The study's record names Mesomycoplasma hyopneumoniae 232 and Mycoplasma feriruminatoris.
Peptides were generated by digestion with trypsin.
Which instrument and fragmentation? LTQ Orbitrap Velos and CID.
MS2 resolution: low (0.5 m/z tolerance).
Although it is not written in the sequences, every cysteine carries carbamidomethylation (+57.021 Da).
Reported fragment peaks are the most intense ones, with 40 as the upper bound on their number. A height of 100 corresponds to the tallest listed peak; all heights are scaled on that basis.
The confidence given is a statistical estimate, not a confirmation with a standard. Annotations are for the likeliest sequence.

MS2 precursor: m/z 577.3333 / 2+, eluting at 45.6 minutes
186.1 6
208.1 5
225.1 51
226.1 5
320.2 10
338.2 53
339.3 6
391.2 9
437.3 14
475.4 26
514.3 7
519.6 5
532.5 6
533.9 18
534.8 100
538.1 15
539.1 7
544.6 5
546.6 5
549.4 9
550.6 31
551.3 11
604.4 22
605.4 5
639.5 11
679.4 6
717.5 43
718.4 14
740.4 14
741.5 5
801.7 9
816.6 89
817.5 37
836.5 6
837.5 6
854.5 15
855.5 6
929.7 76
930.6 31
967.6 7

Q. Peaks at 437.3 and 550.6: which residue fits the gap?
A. The match is leucine or isoleucine (L/I): gap 113.3, residue mass 113.1.

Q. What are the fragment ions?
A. 816.6 [y8]; 929.7 [y9]; 338.2 [b3]; 225.1 [b2]; 717.5 [y7]; 817.5 [y8 M+1]; 930.6 [y9 M+1]; 550.6 [b5]; 475.4 [y5]; 604.4 [y6]; 533.9 [y10++]; 437.3 [b4]; 718.4 [y7 M+1]; 320.2 [b3-H2O]; 532.5 [b5-H2O]; 679.4 [b6]; 837.5 [b8]; 605.4 [y6 M+1]

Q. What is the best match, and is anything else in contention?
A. SHIVLETGGLK - confident, 99%

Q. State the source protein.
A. DNA-directed RNA polymerase subunit beta' (rpoC, Q5ZZS2, Mesomycoplasma hyopneumoniae), residues 163 to 173.